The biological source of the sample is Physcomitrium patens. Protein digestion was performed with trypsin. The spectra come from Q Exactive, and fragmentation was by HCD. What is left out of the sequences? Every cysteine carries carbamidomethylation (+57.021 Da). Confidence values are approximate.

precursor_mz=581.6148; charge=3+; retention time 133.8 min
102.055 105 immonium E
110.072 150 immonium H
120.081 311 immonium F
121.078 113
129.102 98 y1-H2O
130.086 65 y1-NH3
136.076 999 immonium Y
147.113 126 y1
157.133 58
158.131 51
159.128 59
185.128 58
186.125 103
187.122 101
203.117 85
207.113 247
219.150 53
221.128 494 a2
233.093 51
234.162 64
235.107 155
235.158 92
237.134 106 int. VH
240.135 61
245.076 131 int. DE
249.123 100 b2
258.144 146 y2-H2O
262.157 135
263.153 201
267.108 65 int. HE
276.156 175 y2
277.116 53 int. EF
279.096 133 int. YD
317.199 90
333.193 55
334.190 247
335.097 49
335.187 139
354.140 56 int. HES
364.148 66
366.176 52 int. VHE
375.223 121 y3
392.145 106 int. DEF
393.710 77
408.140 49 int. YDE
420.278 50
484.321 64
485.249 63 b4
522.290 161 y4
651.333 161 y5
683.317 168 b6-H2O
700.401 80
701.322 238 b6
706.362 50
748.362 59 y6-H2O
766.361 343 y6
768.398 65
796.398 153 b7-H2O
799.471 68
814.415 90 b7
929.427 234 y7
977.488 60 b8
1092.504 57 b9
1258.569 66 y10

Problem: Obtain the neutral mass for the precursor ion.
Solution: 1741.823 Da [(m/z − 1.00728) × 3].

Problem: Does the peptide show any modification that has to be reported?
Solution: No modifications to list.

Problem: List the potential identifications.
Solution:
1. TFVHESIYDEFVEK (prob. 0.99)

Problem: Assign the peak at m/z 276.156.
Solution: m/z 276.156 is due to y2, that is, the last 2 residues (EK), charge 1+.